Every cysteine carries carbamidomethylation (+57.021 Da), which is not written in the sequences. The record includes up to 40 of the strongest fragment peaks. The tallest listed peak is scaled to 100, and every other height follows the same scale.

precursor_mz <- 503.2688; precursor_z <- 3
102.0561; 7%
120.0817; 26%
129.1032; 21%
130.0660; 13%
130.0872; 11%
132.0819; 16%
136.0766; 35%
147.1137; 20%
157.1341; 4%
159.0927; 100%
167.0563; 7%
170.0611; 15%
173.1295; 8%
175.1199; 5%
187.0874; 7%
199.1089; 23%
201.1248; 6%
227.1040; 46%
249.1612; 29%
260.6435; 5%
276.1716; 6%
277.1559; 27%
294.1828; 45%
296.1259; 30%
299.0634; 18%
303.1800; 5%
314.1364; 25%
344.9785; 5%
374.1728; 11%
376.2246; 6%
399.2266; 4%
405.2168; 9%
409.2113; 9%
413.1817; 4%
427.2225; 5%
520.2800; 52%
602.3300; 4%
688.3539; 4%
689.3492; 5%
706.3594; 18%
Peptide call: LYVPESIWPEFK (confidence 99%)
Modifications: none
Chemical formula: C75H106N14O19
Mass error: +5.8 ppm
Matched intensity: 84%
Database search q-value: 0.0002
From protein: Multifunctional fusion protein (PUT2, Q5AK46)
Location: 383-394
Taxon: Candida albicans
Observed mass: 1506.785 Da
Order not shown by the fragments: L1-Y2, P4-S6, P9-E10
Peak assignments:
102.0561 → imm(E)
120.0817 → imm(F)
129.1032 → y1-H2O
130.0872 → y1-NH3
136.0766 → imm(Y)
147.1137 → y1
159.0927 → imm(W)
173.1295 → internal SI-CO
199.1089 → internal PE-CO
201.1248 → internal SI
227.1040 → internal PE
249.1612 → a2
260.6435 → y4++
276.1716 → y2-H2O
277.1559 → b2
294.1828 → y2
296.1259 → internal PES-H2O
314.1364 → internal PES
374.1728 → internal PEF
376.2246 → b3
405.2168 → y3-H2O
413.1817 → internal WPE
427.2225 → internal PESI
520.2800 → y4
688.3539 → y5-H2O
689.3492 → b6
706.3594 → y5

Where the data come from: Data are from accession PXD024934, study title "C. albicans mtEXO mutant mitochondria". Organism: Candida albicans. Sample details: material: isolated mitochondria; extract: FASP trypsin digest. Digested with trypsin. Run on LTQ Orbitrap Elite, fragmented with HCD.